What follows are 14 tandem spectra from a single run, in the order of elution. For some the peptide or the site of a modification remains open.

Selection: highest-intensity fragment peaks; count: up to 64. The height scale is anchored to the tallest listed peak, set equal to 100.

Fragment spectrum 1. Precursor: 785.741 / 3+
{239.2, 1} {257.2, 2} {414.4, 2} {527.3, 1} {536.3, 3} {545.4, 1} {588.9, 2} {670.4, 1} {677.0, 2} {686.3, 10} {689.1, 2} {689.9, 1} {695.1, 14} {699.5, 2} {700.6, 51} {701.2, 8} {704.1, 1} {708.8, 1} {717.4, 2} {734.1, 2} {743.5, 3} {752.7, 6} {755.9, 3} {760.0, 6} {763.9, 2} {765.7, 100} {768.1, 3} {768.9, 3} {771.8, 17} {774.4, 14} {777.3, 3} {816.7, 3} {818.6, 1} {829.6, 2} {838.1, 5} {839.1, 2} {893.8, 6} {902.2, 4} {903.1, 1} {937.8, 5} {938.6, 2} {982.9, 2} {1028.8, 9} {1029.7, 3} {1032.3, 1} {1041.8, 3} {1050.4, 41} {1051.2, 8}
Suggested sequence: QQPQAQK[Carbamyl]AQQSFDKPVEVQK 85%; else something unlisted 15%
Calculated monoisotopic mass: 2354.1979 Da | Source protein: Dihydrolipoyllysine-residue succinyltransferase component of 2-oxoglutarate dehydrogenase complex (odhB, P16263)
Peaks accounted for: 699.5 y6+, 414.4 y7++, 752.7 y13++, 838.1 y14++, 902.2 y15++, 937.8 y16++, 1050.4 y18++, 700.6 y18+++, 536.3 b5-NH3+, 755.9 b13-H2O++

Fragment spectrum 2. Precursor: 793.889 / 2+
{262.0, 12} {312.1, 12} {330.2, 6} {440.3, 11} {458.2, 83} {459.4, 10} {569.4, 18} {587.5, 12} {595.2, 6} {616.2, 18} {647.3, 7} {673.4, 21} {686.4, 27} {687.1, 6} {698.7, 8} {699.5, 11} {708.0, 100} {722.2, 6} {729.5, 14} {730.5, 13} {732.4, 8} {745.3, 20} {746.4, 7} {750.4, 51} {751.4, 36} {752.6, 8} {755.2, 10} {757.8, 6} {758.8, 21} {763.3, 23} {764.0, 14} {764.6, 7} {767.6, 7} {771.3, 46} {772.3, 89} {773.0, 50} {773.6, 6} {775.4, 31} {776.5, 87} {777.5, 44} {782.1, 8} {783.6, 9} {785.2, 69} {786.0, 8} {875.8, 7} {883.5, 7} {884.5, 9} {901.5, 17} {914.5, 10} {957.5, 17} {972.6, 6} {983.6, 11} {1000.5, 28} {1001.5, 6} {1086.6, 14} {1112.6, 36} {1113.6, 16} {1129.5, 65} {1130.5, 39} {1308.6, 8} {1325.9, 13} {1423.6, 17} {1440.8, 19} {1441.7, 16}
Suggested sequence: not identified

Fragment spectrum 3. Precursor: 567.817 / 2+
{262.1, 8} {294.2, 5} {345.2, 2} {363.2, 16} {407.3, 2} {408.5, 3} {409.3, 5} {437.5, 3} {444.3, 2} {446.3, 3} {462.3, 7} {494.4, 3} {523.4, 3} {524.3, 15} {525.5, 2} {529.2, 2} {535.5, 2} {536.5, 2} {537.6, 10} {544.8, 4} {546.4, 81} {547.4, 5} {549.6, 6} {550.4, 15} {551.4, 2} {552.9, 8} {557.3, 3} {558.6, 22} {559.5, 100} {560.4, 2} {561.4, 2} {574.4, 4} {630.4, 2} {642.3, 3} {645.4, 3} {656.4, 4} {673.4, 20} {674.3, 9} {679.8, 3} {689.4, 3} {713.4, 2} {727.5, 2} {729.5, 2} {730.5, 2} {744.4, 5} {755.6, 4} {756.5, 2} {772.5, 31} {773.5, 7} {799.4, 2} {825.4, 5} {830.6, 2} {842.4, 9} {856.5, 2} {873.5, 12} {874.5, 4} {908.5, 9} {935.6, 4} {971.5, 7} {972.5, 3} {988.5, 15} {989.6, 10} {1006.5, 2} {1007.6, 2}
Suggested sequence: [Carbamyl]-RFVQVVTDK 85%; else something unlisted 15%
Calculated monoisotopic mass: 1133.6193 Da | Source protein: Putative dipeptidase YtjP (ytjP, O34944)
Peaks accounted for: 262.1 y2+, 363.2 y3+, 462.3 y4+, 561.4 y5+, 689.4 y6+, 935.6 y8+, 446.3 b3+, 574.4 b4+, 673.4 b5+, 772.5 b6+, 873.5 b7+, 988.5 b8+, 444.3 y4-H2O+, 557.3 b4-NH3+, 656.4 b5-NH3+, 856.5 b7-NH3+, 971.5 b8-NH3+, 744.4 a6+, 558.6 p-H2O++, 674.3 b5+ isotope, 773.5 b6+ isotope, 874.5 b7+ isotope, 972.5 b8-NH3+ isotope, 989.6 b8+ isotope

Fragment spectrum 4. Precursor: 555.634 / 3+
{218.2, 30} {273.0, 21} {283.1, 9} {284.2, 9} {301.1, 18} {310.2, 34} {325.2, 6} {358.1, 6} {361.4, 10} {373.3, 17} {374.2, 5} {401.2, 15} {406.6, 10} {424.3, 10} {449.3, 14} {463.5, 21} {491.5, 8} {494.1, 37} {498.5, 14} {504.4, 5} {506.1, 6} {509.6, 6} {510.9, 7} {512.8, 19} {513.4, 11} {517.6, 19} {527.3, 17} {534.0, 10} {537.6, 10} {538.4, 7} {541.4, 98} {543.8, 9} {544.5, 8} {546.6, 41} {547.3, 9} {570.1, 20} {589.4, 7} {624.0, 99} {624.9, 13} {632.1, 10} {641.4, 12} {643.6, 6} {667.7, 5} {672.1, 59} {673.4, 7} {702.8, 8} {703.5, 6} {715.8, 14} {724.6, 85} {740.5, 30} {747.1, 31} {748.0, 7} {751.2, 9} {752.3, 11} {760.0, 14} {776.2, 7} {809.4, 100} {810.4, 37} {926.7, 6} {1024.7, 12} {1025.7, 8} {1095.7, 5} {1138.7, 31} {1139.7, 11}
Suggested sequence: [Carbamyl]-AAHGLRYIVNPPDAK 75%; else something unlisted 25%
Peaks accounted for: 218.2 y2+, 527.3 y5+, 641.4 y6+, 643.6 y11++, 672.1 y12++, 494.1 y13+++, 776.2 y14++, 325.2 b6++, 463.5 b8++, 1024.7 b9+, 512.8 b9++, 1138.7 b10+, 570.1 b10++, 724.6 b13++, 760.0 b14++, 740.5 y7+ or y13++, 1025.7 b9+ isotope, 1139.7 b10+ isotope

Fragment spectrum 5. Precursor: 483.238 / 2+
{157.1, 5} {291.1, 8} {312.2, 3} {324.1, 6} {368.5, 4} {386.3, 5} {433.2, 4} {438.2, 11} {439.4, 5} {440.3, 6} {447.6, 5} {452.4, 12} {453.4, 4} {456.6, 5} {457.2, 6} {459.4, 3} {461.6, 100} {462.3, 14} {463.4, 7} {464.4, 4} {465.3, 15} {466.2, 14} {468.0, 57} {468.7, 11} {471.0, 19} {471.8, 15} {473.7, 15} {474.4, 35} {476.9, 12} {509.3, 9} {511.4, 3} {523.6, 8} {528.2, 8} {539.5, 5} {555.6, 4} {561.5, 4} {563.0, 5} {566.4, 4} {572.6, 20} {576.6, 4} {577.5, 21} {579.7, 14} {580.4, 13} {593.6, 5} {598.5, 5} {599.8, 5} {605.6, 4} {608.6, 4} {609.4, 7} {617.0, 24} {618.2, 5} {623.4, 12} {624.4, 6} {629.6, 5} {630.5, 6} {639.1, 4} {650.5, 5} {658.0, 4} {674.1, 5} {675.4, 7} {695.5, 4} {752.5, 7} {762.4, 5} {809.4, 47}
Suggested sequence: [Carbamyl]-LGGDAAFSGK 85%; else something unlisted 15%
Calculated monoisotopic mass: 964.4614 Da | Source protein: Uncharacterized sugar kinase YdjE (ydjE, O34768)
Peaks accounted for: 291.1 y3+, 438.2 y4+, 509.3 y5+, 580.4 y6+, 809.4 y9+, 157.1 b1+, 386.3 b4+, 457.2 b5+, 528.2 b6+, 675.4 b7+, 762.4 b8+, 474.4 p-H2O++

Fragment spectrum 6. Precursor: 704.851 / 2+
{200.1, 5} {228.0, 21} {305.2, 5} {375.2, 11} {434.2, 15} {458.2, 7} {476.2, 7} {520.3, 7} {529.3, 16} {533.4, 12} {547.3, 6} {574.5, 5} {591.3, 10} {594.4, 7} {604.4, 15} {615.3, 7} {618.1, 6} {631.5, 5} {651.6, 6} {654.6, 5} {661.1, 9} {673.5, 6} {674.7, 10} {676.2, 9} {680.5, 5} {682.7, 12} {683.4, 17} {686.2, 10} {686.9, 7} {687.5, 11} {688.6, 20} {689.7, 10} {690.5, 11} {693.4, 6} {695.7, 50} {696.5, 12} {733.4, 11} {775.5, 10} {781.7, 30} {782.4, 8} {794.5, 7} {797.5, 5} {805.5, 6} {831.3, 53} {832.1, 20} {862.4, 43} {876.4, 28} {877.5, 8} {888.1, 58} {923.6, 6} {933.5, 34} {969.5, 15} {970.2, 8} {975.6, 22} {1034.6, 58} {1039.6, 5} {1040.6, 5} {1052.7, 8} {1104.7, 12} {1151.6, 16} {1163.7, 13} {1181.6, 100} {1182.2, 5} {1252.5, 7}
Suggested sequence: [Carbamidomethyl]-VAFTAEEAVESAK 80%; else something unlisted 20%
Peaks accounted for: 305.2 y3+, 434.2 y4+, 533.4 y5+, 604.4 y6+, 733.4 y7+, 862.4 y8+, 933.5 y9+, 1034.6 y10+, 1181.6 y11+, 591.3 y11++, 1252.5 y12+, 228.0 b2+, 375.2 b3+, 476.2 b4+, 547.3 b5+, 805.5 b7+, 876.4 b8+, 975.6 b9+, 1104.7 b10+, 529.3 b5-H2O+, 1163.7 y11-H2O+ or a11+, 695.7 p-H2O++, 877.5 b8+ isotope

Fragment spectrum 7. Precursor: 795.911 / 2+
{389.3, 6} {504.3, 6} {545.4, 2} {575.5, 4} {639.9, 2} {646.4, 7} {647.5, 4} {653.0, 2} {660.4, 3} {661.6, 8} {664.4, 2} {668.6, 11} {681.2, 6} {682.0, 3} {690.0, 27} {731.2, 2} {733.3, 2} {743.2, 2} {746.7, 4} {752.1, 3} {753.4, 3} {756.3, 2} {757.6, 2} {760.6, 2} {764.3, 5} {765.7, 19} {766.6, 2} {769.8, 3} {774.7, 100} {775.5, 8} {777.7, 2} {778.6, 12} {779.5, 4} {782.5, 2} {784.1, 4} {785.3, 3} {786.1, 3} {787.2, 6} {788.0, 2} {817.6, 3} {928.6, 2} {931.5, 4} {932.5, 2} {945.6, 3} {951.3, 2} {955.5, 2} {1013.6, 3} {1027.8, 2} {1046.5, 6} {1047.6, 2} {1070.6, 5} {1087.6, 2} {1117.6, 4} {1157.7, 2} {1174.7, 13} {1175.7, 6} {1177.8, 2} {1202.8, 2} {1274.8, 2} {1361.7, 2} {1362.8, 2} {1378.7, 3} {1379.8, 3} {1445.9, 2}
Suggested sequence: VIGFGADNK[Carbamyl]AADLEK 90%
Calculated monoisotopic mass: 1589.8049 Da | Source protein: ATP-dependent Clp protease ATP-binding subunit ClpX (clpX, P50866)
Peaks accounted for: 504.3 y4+, 575.5 y5+, 646.4 y6+, 817.6 y7+, 931.5 y8+, 1046.5 y9+, 1117.6 y10+, 1174.7 y11+, 1378.7 y13+, 690.0 y13++, 660.4 b7+, 774.7 b8+, 945.6 b9+, 1087.6 b11+, 1157.7 y11-NH3+, 1361.7 y13-NH3+, 928.6 b9-NH3+, 1070.6 b11-NH3+, 647.5 y6+ isotope, 932.5 y8+ isotope, 1047.6 y9+ isotope, 1175.7 y11+ isotope, 1362.8 y13-NH3+ isotope

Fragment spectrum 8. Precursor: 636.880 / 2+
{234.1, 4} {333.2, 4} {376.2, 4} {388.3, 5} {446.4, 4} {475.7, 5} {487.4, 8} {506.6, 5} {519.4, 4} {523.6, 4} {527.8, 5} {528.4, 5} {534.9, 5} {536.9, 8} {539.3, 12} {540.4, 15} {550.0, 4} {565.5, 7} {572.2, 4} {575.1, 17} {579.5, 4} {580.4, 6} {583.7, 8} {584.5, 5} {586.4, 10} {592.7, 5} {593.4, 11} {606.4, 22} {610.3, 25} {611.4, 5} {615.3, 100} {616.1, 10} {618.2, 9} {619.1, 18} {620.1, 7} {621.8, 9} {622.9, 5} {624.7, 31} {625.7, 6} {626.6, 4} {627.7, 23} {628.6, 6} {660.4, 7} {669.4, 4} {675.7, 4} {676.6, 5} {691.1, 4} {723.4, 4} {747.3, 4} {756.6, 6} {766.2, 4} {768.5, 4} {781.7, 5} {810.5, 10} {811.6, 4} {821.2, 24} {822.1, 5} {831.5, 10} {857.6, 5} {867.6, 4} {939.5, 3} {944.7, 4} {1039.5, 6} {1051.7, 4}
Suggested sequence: LSQLK[Carbamyl]DVLVSK 40%; else something unlisted 60%
Peaks accounted for: 234.1 y2+, 333.2 y3+, 446.4 y4+, 660.4 y6+, 831.5 y7+, 944.7 y8+, 1039.5 b9+, 810.5 b7-NH3+, 627.7 p-H2O++, 811.6 b7-NH3+ isotope

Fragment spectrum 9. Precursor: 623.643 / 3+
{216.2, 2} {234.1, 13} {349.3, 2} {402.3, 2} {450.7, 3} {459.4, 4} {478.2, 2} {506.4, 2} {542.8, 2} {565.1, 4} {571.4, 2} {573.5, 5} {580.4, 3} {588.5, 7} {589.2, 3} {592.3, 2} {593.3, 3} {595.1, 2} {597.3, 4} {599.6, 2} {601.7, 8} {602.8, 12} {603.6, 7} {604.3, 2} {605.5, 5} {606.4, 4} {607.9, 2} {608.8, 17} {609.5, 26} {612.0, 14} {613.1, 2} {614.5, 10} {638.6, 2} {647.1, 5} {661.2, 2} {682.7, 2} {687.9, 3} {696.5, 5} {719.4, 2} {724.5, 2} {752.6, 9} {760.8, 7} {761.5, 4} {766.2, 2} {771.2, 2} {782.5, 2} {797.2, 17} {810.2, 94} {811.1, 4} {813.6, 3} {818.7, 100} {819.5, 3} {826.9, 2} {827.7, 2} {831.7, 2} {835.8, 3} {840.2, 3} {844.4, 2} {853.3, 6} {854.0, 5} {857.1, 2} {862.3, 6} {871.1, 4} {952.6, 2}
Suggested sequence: [Carbamyl]-REGFIRDVEFVEDSK 70%; else something unlisted 30%
Peaks accounted for: 234.1 y2+, 349.3 y3+, 724.5 y6+, 853.3 y7+, 952.6 y8+, 612.0 y10++, 459.4 b7++, 573.5 b9++, 647.1 b10++, 696.5 b11++, 760.8 b12++, 818.7 b13++

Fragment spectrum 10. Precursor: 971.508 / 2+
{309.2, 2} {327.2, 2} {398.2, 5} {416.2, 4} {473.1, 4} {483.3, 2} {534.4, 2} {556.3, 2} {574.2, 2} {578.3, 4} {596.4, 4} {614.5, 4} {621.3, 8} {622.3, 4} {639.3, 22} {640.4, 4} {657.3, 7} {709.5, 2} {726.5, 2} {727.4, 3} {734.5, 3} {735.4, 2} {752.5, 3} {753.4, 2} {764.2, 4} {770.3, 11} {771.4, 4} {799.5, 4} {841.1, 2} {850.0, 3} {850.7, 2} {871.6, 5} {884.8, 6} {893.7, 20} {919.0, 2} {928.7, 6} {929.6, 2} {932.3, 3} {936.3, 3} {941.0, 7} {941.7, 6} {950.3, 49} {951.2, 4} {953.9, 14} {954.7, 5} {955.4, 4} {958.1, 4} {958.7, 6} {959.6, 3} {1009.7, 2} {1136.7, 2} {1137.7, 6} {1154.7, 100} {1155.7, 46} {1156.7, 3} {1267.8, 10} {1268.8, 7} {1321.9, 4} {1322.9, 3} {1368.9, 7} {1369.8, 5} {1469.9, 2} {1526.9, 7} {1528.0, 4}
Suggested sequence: [Carbamyl]-ISTAGTTIPVSHISSNWK 85%; else something unlisted 15%
Calculated monoisotopic mass: 1940.9956 Da | Source protein: Iron-uptake system-binding protein (feuA, P40409)
Peaks accounted for: 534.4 y4+, 621.3 y5+, 734.5 y6+, 871.6 y7+, 1154.7 y10+, 1267.8 y11+, 1368.9 y12+, 1526.9 y14+, 799.5 y15++, 893.7 y17++, 416.2 b4+, 574.2 b6+, 1321.9 b13+, 1136.7 y10-H2O+, 1137.7 y10-NH3+, 398.2 b4-H2O+, 556.3 b6-H2O+, 657.3 b7-H2O+, 770.3 b8-H2O+, 622.3 y5+ isotope, 771.4 b8-H2O+ isotope, 1155.7 y10+ isotope, 1268.8 y11+ isotope, 1322.9 b13+ isotope, 1369.8 y12+ isotope, 1528.0 y14+ isotope

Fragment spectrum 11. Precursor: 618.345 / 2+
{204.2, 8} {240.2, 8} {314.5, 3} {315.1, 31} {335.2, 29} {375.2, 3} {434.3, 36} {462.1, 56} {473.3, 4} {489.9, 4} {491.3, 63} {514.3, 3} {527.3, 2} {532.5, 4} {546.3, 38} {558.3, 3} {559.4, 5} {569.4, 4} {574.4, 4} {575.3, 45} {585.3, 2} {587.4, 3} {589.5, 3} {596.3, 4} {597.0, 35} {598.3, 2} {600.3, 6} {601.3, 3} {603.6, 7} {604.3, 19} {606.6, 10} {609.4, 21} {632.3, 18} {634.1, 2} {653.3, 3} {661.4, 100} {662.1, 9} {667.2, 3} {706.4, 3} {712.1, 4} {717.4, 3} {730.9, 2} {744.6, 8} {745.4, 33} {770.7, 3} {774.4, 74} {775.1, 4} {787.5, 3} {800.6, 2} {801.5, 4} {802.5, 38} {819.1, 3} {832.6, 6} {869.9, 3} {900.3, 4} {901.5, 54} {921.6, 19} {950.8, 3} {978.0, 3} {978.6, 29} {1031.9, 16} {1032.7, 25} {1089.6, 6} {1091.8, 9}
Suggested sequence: [Carbamyl]-TIGFIGLGVMGK 90%
Calculated monoisotopic mass: 1234.6744 Da | Source protein: Uncharacterized oxidoreductase YkwC (ykwC, O34948)
Peaks accounted for: 204.2 y2+, 335.2 y3+, 434.3 y4+, 491.3 y5+, 604.3 y6+, 661.4 y7+, 774.4 y8+, 921.6 y9+, 978.6 y10+, 489.9 y10++, 1091.8 y11+, 546.3 y11++, 315.1 b3+, 462.1 b4+, 575.3 b5+, 632.3 b6+, 745.4 b7+, 802.5 b8+, 901.5 b9+, 1032.7 b10+, 1089.6 b11+, 473.3 y5-H2O+, 587.4 y6-NH3+, 240.2 b2-H2O+, 717.4 a7+, 609.4 p-H2O++

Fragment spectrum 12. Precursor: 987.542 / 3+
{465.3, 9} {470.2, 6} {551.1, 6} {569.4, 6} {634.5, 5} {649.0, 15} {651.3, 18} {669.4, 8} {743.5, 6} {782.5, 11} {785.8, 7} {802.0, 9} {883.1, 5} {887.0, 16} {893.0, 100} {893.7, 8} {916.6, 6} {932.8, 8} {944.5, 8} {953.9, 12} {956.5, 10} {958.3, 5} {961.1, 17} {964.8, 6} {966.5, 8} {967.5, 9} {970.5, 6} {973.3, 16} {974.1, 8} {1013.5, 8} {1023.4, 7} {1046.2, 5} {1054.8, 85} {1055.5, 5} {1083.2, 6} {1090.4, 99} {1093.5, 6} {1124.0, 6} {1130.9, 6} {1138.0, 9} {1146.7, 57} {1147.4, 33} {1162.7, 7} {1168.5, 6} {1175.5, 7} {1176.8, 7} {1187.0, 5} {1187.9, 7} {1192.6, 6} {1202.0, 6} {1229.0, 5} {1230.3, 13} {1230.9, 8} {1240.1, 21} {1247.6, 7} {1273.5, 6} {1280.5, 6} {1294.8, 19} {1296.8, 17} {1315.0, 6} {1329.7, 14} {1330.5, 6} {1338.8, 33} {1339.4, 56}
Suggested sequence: [Carbamyl]-GALPTWLAPVQFQVIPVSPAVHLDYAK 35%; else something unlisted 65%
Peaks accounted for: 916.6 y8+, 1013.5 y9+, 1296.8 y12+, 649.0 y12++, 956.5 y17++, 1054.8 y19++, 1090.4 y20++, 1146.7 y21++, 1240.1 y22++, 1338.8 y24++, 669.4 b6+, 782.5 b7+, 1176.8 b22++, 465.3 b5-H2O+, 651.3 b6-H2O+

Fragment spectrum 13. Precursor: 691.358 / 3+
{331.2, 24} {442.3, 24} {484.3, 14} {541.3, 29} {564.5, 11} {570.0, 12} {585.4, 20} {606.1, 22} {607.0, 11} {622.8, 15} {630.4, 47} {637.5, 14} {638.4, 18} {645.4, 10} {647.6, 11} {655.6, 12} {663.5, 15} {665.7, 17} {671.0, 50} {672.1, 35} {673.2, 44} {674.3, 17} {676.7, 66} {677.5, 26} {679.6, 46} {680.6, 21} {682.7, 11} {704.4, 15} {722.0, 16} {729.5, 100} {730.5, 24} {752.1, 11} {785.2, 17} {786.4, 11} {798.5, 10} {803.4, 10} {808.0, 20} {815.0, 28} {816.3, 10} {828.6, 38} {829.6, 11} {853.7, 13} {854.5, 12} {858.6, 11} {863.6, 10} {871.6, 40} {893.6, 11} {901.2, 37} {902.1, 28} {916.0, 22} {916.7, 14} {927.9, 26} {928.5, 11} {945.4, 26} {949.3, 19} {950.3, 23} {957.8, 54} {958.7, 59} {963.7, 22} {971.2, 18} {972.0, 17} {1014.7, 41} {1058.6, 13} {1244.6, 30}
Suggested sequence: [Carbamidomethyl]-AIEAVDEC[Carbamidomethyl]LGEVVDAILAK 80%; else something unlisted 20%
Peaks accounted for: 331.2 y3+, 630.4 y6+, 729.5 y7+, 828.6 y8+, 1014.7 y10+, 564.5 y11++, 816.3 y15++, 916.0 y17++, 442.3 b4+, 541.3 b5+, 945.4 b8+, 1058.6 b9+, 1244.6 b11+, 622.8 b11++, 722.0 b13++, 815.0 b15++, 871.6 b16++, 663.5 b12-H2O++, 963.7 b18++ or y18-H2O++, 730.5 y7+ isotope, 829.6 y8+ isotope

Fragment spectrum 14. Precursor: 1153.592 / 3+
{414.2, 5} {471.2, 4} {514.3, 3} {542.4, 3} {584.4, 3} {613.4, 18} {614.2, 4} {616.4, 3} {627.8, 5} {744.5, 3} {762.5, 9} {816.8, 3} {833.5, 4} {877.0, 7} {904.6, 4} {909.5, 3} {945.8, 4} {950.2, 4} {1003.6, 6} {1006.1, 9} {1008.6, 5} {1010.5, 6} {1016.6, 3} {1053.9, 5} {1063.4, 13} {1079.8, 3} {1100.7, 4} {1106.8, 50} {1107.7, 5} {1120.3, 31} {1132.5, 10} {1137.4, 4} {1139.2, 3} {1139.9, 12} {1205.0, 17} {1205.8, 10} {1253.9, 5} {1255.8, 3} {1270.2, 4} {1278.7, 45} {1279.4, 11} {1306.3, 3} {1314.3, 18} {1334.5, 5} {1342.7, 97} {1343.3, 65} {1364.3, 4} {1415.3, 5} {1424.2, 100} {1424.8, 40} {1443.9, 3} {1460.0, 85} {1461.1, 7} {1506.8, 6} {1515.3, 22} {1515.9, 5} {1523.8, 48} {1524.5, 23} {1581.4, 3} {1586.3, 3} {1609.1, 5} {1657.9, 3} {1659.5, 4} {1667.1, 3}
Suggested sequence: [Carbamyl]-VTGLQAYGAFVALDEETQGLVHISEVTHGFVK 40%; else something unlisted 60%
Peaks accounted for: 1003.6 y9+, 1253.9 y11+, 1063.4 y19++, 1205.0 y22++, 1342.7 y25++, 1424.2 y26++, 1523.8 y28++, 414.2 b4+, 542.4 b5+, 613.4 b6+, 833.5 b8+, 904.6 b9+, 1132.5 b11-H2O+, 514.3 a5+, 614.2 b6+ isotope

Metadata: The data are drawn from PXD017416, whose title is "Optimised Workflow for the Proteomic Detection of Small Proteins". Source species: Bacillus subtilis subsp. subtilis str. 168. Cells sonicated; optional small-protein enrichment on 8.5 nm pore styrene-divinylbenzene resin; TCEP/iodoacetamide; digestion with trypsin, Lys-C or Arg-C (RapiGest in main experiment); C18 tips; nanoLC C18 20 cm; top20 CID on Orbitrap Elite or top10 HCD on Q Exactive. Conditions of this sample: strain: 168 trp+; material: cells; extract: Lys-C digest; method: LTQ Orbitrap Elite, CID. Proteolysis: trypsin. Method used for fragmentation: CID. Fragment m/z values are accurate only to about 0.5.